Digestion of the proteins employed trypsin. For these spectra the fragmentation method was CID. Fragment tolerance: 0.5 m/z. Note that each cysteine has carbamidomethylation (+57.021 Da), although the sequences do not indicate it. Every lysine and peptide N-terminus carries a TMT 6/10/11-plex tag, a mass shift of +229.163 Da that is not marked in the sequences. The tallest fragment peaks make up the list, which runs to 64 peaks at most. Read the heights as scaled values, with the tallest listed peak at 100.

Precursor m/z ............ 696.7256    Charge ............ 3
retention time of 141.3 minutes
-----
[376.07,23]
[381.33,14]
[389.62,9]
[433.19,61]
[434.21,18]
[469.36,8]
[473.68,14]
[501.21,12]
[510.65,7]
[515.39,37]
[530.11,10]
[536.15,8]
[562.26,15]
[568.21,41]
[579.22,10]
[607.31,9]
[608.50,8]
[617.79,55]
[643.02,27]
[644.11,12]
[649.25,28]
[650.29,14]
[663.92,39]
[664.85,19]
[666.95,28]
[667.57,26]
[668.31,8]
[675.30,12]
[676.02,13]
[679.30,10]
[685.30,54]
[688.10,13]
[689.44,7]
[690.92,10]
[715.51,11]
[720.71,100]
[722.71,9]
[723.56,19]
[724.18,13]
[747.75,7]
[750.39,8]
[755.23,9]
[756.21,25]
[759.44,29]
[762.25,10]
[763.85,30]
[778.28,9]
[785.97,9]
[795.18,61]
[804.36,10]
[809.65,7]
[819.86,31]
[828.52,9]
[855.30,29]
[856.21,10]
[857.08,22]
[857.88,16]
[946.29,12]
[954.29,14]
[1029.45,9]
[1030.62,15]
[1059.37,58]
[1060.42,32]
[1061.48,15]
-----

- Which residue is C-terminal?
  K, that is, lysine.

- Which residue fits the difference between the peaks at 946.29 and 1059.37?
  For a gap of 113.08, the match is leucine or isoleucine (L/I), with residue mass 113.08.

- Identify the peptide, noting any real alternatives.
  LSTGDDGALPGLISEGK
Probability: 99%

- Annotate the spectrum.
  376.07 y1; 433.19 y2; 562.26 y3; 649.25 y4; 762.25 y5; 1029.45 y8; 515.39 y8^2; 946.29 b8; 473.68 b8^2; 1059.37 b9; 530.11 b9^2; 663.92 b12^2; 720.71 b13^2; 763.85 b14^2; 828.52 b15^2; 857.08 b16^2; 685.30 b5-H2O; 607.31 y10^2 or b11^2; 690.92 parent-H2O^3; 434.21 y2 M+1; 650.29 y4 M+1; 1060.42 b9 M+1

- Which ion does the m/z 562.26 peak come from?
  Ion y3 is the peak at m/z 562.26: the last 3 residues (EGK), charge 1+.

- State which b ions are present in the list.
  b8, b9, b12, b13, b14, b15 and b16.

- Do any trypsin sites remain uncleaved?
  It has none.

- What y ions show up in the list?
  y1, y2, y3, y4, y5 and y8.